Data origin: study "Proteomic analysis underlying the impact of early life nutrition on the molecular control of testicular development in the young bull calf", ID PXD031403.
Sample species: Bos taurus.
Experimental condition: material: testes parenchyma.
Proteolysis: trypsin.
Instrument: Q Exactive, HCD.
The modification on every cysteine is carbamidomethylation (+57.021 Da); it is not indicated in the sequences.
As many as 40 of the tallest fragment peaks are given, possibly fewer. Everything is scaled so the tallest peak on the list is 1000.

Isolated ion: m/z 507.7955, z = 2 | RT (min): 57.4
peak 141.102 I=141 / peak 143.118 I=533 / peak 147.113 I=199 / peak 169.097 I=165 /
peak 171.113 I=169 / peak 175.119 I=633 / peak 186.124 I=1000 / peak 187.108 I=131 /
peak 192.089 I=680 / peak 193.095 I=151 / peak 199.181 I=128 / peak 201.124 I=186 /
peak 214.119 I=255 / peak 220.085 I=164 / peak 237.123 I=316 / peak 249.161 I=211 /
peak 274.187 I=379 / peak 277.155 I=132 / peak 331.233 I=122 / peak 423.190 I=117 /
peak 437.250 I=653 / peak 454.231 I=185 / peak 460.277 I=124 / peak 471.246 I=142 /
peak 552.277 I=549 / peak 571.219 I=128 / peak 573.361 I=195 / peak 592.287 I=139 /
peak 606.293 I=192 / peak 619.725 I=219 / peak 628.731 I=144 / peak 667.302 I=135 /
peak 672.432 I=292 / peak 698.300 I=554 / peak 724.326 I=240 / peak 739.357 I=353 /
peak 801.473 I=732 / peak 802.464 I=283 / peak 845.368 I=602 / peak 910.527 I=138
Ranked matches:
* NVEVIELAK 99%
Modifications: none
Explained intensity: 27%
Backbone bonds with an ion: 6 of 8
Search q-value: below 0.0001
Protein match: AP-3 complex subunit beta-1 (AP3B1, Q32PG1)
Position in protein: 650-658
Species: Bos taurus
Measured neutral mass: 1013.576 Da
Order not fixed by the main ion series: N1-V2, L7-A8
Ion assignments:
| m/z | ion |
|---|---|
| 186.124 | a2+ |
| 801.473 | y7+ |
| 672.432 | y6+ |
| 214.119 | b2+ |
| 147.113 | y1+ |
| 573.361 | y5+ |
| 201.124 | y2-NH3+ |
| 471.246 | internal-EVIE |
| 460.277 | y4+ |
| 331.233 | y3+ |